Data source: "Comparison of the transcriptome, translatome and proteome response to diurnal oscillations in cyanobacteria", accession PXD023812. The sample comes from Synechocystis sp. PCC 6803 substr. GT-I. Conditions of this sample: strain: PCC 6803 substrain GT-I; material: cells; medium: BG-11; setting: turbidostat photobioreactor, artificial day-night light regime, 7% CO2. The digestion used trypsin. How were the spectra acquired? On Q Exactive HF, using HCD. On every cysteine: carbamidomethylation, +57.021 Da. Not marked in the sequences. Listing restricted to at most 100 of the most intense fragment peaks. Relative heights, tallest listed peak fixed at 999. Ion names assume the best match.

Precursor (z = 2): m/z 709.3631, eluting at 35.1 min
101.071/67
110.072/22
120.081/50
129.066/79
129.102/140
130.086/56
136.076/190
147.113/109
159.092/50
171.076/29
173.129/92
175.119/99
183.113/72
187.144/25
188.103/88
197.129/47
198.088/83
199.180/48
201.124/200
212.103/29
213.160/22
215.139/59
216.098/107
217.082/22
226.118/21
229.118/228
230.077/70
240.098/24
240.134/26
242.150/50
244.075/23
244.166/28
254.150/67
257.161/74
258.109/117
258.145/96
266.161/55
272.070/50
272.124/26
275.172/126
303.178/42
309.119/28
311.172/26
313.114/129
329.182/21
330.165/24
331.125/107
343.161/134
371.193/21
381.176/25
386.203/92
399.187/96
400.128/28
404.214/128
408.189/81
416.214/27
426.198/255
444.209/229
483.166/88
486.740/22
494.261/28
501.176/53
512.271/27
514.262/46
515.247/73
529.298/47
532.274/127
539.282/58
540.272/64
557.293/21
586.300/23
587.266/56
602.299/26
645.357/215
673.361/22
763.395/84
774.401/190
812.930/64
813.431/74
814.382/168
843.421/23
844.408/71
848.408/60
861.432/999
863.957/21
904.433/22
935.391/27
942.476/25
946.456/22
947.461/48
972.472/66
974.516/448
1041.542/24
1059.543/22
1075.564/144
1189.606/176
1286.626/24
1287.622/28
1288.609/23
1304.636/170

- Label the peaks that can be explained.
  y1 +K 147.113; y2 +Q 275.172; y3 +E 404.214; y4 +Q 532.274; y5 +L 645.357; y6 +E 774.401; y7 +S 861.432; y8 +L 974.516; y9 +T 1075.564; y10 +N 1189.606; y11 +N[+0.9840] 1304.636; b2 +IN[+0.9840] 229.118; b3 +N 343.161; b4 +T 444.209; b5 +L 557.293; y1-H2O 129.102; y1-NH3 130.086; y2-H2O 257.161; y2-NH3 258.145; y3-H2O 386.203; y4-H2O 514.262; y4-NH3 515.247; y7-H2O 843.421; y7-NH3 844.408; y10-H2O++ 586.300; y11-H2O 1286.626; b4-H2O 426.198; b5-H2O 539.282; b5-NH3 540.272; a2 201.124; a4 416.214; a5 529.298; TL-CO internal 187.144; NT-CO internal 188.103; TL-H2O internal 197.129; NT-H2O internal 198.088; TL internal 215.139; NT internal 216.098; SE internal 217.082; N[+0.9840]N internal 230.077; QE-H2O internal 240.098; LQ internal 242.150; QE internal 258.109; NTL-H2O internal 311.172; N[+0.9840]NT-H2O internal 313.114; NTL internal 329.182; LSE internal 330.165; N[+0.9840]NT internal 331.125; ELQ internal 371.193; immonium Q 101.071; y11-H2O iso1 1287.622

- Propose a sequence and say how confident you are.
  IN[+0.9840]NTLSELQEQK - 99%

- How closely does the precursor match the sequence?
  From the calculated m/z, 709.3621, an error of +1.4 ppm follows.